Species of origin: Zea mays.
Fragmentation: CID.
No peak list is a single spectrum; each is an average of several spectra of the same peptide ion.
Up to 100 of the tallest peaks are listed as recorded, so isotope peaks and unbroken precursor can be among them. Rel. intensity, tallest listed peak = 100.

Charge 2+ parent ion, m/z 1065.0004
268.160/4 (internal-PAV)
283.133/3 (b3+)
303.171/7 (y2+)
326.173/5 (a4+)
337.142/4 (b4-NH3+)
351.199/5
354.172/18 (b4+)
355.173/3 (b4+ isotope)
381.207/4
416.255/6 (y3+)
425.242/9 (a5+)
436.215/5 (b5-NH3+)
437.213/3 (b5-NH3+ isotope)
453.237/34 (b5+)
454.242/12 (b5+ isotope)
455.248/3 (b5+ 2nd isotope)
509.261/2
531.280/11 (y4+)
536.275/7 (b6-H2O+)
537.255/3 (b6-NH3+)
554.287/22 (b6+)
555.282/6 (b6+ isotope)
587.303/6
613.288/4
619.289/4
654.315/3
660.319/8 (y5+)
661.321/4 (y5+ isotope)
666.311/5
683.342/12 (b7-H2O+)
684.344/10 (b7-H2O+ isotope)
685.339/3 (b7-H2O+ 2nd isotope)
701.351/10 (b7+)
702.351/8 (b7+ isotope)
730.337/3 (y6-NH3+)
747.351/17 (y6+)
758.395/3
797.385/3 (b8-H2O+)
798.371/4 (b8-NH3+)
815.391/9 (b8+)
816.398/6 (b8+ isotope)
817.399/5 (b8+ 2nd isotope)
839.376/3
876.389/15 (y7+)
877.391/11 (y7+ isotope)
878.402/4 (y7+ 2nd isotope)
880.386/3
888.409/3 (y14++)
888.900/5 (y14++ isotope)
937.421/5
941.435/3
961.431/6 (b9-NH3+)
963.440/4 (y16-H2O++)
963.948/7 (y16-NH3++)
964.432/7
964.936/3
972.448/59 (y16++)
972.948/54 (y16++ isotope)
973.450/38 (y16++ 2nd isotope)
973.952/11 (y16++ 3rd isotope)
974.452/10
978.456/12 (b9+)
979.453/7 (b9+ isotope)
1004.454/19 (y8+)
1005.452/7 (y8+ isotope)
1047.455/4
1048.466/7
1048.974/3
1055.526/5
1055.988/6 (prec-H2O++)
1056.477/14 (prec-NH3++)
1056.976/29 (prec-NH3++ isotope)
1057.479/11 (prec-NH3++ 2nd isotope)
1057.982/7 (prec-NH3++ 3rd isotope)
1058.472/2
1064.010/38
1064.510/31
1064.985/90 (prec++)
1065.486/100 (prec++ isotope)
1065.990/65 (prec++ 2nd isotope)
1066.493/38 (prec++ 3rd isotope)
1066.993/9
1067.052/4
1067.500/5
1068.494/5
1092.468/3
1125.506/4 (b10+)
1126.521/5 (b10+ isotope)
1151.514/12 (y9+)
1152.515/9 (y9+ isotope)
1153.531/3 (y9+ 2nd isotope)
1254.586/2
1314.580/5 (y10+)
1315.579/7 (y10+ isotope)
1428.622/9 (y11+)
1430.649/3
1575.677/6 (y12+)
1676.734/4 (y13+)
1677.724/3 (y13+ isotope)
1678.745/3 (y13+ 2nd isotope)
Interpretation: ANPAVTFNYFQESEDLQR [99%]
PTMs: none
Theoretical neutral mass: 2127.9861 Da
Matched intensity: 84%
Backbone bonds with an ion: 15 of 17
Stretches of unproven order: A1-N2, Q17-R18